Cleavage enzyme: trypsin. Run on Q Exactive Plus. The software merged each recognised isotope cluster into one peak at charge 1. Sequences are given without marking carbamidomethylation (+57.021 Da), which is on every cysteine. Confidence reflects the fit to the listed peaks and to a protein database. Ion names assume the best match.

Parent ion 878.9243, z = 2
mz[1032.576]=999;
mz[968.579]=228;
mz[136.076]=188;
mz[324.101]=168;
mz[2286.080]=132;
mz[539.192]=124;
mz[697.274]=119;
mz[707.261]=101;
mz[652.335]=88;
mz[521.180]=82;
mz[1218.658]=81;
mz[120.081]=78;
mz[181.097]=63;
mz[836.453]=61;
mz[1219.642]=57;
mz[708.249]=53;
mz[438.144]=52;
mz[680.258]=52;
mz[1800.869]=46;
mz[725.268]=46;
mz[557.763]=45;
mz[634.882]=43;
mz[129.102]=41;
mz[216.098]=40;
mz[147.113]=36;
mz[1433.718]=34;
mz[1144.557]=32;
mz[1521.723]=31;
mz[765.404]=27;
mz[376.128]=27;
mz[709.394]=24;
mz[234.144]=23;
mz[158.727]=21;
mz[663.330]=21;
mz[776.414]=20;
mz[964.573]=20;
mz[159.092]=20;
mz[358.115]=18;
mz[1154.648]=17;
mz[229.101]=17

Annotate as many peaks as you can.
1032.58 → y10
968.58 → y10-CH4SO
136.08 → imm Y
324.10 → b2
539.19 → b4
697.27 → a5
707.26 → b5-H2O
652.34 → y6
521.18 → b4-H2O
1218.66 → y11
836.45 → y8
708.25 → b5-NH3
438.14 → b3
725.27 → b5
129.10 → y1-H2O
216.10 → int NT
147.11 → y1
376.13 → int CNT
234.14 → y2
159.09 → imm W
358.12 → int CNT-H2O

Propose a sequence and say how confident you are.
  YCNTWPVAISM[Oxidation]LASK | secure, 99%